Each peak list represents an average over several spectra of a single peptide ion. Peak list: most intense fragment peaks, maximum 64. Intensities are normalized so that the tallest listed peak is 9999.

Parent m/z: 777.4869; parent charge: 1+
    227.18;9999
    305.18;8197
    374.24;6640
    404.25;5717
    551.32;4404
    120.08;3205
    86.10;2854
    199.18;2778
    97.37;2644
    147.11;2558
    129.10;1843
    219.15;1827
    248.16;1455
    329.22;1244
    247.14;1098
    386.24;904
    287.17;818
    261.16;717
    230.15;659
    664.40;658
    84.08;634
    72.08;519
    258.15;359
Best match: ILFVGTK [99%]
Formula: C38H64N8O9 | Protein match: Small ribosomal subunit protein uS2 (rpsB, P0A7V0) | Organism: Escherichia coli
Peak identities: 72.08 -> imm V; 84.08 -> imm K-NH3; 86.10 -> imm L/I; 120.08 -> imm F; 129.10 -> y1-H2O+; 147.11 -> y1+; 199.18 -> a2+; 219.15 -> internal FV-CO; 227.18 -> b2+; 230.15 -> y2-H2O+; 247.14 -> internal FV; 248.16 -> y2+; 258.15 -> internal VGT; 261.16 -> internal LF; 287.17 -> y3-H2O+; 305.18 -> y3+; 374.24 -> b3+; 386.24 -> y4-H2O+; 404.25 -> y4+; 551.32 -> y5+; 664.40 -> y6+

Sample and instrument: The sample was sourced from Escherichia coli. Fragmentation used: HCD.